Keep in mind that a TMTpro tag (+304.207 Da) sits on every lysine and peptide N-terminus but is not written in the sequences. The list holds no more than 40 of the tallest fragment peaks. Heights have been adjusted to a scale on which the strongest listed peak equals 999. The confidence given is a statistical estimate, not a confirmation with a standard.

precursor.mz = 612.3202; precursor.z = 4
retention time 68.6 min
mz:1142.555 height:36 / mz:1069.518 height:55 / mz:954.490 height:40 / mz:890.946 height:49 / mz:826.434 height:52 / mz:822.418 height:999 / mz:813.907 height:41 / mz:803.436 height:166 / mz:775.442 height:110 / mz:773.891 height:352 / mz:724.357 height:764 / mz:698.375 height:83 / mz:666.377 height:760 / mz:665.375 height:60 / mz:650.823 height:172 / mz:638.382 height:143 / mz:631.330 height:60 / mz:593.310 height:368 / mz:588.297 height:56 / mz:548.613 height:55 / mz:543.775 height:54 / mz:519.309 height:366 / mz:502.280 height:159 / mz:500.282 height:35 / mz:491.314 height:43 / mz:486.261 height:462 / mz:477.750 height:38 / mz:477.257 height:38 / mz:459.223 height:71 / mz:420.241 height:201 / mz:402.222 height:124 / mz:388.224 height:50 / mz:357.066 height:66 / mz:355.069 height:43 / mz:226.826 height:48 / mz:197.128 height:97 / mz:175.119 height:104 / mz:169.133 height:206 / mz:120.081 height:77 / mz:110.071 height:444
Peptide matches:
1. DVFHPVFDVDQQGRPVMR [near certain]
PTMs: only the fixed ones
Error: -1.3 ppm
Order not fixed by the main ion series: Q11-R14, P15-M17
Peaks accounted for: imm H (110.071) | imm F (120.081) | PV-CO internal (169.133) | y1 (175.119) | PV internal (197.128) | b4(2+) (402.222) | b1 (420.241) | PVFD internal (459.223) | y8-NH3(2+) (477.750) | y8(2+) (486.261) | a2 (491.314) | b6(2+) (500.282) | y4 (502.280) | b2 (519.309) | y9(2+) (543.775) | y14(3+) (548.613) | y10(2+) (593.310) | b8(2+) (631.330) | a3 (638.382) | y11(2+) (650.823) | b3 (666.377) | y6-NH3 (698.375) | y12(2+) (724.357) | y13(2+) (773.891) | a4 (775.442) | b4 (803.436) | y14-NH3(2+) (813.907) | y14(2+) (822.418) | y7-NH3 (826.434) | y15(2+) (890.946) | y8-NH3 (954.490) | y9-NH3 (1069.518)

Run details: Digestion was done with trypsin. Spectrometer: Orbitrap Fusion Lumos.